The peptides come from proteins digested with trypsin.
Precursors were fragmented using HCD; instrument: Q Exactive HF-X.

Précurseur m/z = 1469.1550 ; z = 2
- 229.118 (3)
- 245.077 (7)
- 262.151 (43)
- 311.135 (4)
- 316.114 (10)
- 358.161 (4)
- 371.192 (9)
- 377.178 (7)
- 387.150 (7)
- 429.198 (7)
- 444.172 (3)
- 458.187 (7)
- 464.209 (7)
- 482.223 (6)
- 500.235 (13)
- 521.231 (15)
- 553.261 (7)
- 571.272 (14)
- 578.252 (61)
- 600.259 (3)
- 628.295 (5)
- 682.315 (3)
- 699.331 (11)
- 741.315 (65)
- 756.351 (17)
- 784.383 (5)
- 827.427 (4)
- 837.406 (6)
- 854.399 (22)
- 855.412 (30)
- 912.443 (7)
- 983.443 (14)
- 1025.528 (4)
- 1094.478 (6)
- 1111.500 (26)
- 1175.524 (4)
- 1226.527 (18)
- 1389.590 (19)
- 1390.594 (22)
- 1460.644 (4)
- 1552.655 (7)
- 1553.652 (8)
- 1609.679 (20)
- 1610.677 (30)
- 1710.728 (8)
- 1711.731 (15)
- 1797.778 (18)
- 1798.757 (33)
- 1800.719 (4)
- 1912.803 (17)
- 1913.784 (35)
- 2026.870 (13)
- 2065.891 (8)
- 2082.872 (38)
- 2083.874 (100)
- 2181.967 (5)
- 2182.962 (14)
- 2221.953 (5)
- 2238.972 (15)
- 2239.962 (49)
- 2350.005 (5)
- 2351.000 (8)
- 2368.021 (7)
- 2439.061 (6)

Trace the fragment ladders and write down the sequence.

The neutral mass of the precursor (m/z 1469.1550, 2+) is 2936.295 Da.

y ladder, read from the C-terminal end, beginning with water plus a proton (19.018):
y2 262.151: +243.133 = a gap that may be D + K, or R + S (this step gives no order)
y3 377.178: +115.027 = D
y4 464.209: +87.031 = S
y5 521.231: +57.022 = G
y6 578.252: +57.021 = G
y7 741.315: +163.063 = Y
y8 854.399: +113.084 = L/I
y9 983.443: +129.044 = E
y10 1111.500: +128.057 = Q
y11 1226.527: +115.027 = D
y12 1389.590: +163.063 = Y
y13 1552.655: +163.065 = Y
y14 1609.679: +57.024 = G
y15 1710.728: +101.049 = T
y(n) 2181.967: +471.239 = a gap, left open
y(n) 2238.972: +57.005 = G
Between the last y ion and the whole peptide (MH+): 698.33 = a gap, left open

b series, read from the N-terminus, beginning at a proton (1.007):
b(n) 371.192: +370.185 = a gap, left open
b(n) 500.235: +129.043 = E
b(n) 571.272: +71.037 = A
b(n) 699.331: +128.059 = Q
b(n) 756.351: +57.020 = G
b(n) 855.412: +99.061 = V
b(n) 912.443: +57.031 = G
b(n) 1025.528: +113.085 = L/I

Between the cleavages of b 1025.528 and y 1710.728, by the precursor mass: 202.05 = a gap that may be D + S (this step gives no order)

Together the steps give [370.185]EAQGVGL[202.05]TGYYDQELYGGSD[243.133], with each open stretch written as its mass. Leu and Ile weigh the same, so both are written L.

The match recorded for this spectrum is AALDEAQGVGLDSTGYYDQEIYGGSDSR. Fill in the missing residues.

370.185 = AALD (calculated 370.185)
202.05 = DS (calculated 202.059)
243.133 = SR (calculated 243.133)
Calculated mass 2936.295 Da; observed 2936.295 Da.

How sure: 0.99
Identified fragments: 262.15 y2 | 377.18 y3 | 464.21 y4 | 521.23 y5 | 578.25 y6 | 741.32 y7 | 854.40 y8 | 983.44 y9 | 1111.50 y10 | 1226.53 y11 | 1389.59 y12 | 1552.66 y13 | 1609.68 y14 | 1710.73 y15 | 2082.87 y19 | 2181.97 y20 | 2238.97 y21 | 371.19 b4 | 500.24 b5 | 571.27 b6 | 699.33 b7 | 756.35 b8 | 855.41 b9 | 912.44 b10 | 1025.53 b11 | 1094.48 y10-NH3 | 2221.95 y21-NH3 | 2350.01 y22-NH3 | 482.22 b5-H2O | 553.26 b6-H2O | 837.41 b9-H2O | 2065.89 b20-H2O | 827.43 a9 | 1460.64 precursor-NH3²⁺ | 229.12 internal LD | 245.08 internal DE | 316.11 internal DEA | 358.16 internal LDE | 429.20 internal ALDE | 444.17 internal DEAQ | 1390.59 y12 M+1 | 1553.65 y13 M+1 | 1610.68 y14 M+1 | 1711.73 y15 M+1 | 2351.00 y22-NH3 M+1